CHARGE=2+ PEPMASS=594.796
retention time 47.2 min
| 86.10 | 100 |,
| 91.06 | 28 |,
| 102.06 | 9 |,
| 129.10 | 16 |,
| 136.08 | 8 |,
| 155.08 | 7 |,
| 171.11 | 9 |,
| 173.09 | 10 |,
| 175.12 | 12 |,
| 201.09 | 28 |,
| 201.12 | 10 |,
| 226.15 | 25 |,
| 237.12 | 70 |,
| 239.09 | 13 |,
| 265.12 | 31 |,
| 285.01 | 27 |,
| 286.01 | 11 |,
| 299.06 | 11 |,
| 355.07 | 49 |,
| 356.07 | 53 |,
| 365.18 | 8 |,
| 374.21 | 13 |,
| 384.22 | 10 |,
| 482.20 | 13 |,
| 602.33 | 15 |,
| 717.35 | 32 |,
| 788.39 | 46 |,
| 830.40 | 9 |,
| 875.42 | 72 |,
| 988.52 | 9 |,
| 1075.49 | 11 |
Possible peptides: {"EALSADEVAQR": 0.99}
PTMs: none
Elemental formula: C48H81N15O20
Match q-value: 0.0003
From protein: RNA-editing substrate-binding complex 6 protein domain-containing protein (CHLRE_09g386200v5, A0A2K3DCD9)
Location: 249-259
Protein's organism: Chlamydomonas reinhardtii
Neutral mass: 1187.577 Da
Assignments: 175.12 is y_1+, 374.21 is y_3+, 602.33 is y_5+, 717.35 is y_6+, 788.39 is y_7+, 875.42 is y_8+, 201.09 is b_2+, 102.06 is a_1+, 173.09 is a_2+, 171.11 is VA internal, 201.12 is LS internal, 86.10 is L/I immonium

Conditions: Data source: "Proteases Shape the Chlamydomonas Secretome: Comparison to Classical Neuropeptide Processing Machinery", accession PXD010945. Sampled organism(s): Chlamydomonas reinhardtii. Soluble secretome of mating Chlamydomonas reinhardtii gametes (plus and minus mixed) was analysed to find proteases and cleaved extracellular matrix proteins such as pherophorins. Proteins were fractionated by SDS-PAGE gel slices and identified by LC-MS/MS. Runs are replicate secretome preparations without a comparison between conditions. The sample: material: soluble secretome of mating gametes; extract: SDS-PAGE gel slice, tryptic digest. Proteins were proteolysed with trypsin. Measured on Orbitrap Fusion.